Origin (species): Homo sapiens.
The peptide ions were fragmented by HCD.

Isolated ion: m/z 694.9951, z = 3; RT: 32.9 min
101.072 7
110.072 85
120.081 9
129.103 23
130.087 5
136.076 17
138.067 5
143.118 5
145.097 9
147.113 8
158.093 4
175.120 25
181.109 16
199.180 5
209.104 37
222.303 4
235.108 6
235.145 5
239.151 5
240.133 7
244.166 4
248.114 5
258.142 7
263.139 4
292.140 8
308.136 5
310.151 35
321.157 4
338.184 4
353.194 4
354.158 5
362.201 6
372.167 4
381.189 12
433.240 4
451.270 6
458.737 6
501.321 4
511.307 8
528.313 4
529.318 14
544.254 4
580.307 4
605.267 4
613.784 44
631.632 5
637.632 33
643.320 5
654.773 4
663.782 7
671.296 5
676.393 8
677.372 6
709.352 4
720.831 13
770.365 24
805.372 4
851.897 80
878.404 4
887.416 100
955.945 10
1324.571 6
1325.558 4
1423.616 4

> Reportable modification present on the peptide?
Yes. Modification(s): carbamidomethylation on C9.

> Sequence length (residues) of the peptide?
17 residues in total.

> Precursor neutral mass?
Take the m/z, subtract 1.00728, multiply what remains by 3, and you get 2081.963 Da.

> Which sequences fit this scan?
TAHAYVVDC(+57.02)SNREEIYR (confidence 0.99)

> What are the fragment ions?
175.120 (y1) | 338.184 (y2) | 451.270 (y3) | 580.307 (y4) | 709.352 (y5) | 613.784 (y9^2) | 671.296 (y10^2) | 720.831 (y11^2) | 770.365 (y12^2) | 851.897 (y13^2) | 887.416 (y14^2) | 955.945 (y15^2) | 637.632 (y15^3) | 310.151 (b3) | 381.189 (b4) | 544.254 (b5) | 643.320 (b6) | 158.093 (y1-NH3) | 321.157 (y2-NH3) | 605.267 (y9-NH3^2) | 1324.571 (y10-NH3) | 1423.616 (y11-NH3) | 878.404 (y14-H2O^2) | 292.140 (b3-H2O) | 145.097 (a2) | 353.194 (a4) | 181.109 (AH-CO internal) | 209.104 (AH internal) | 235.108 (AY internal) | 235.145 (YV-CO internal) | 263.139 (YV internal) | 372.167 (HAY internal) | 110.072 (immonium H) | 136.076 (immonium Y)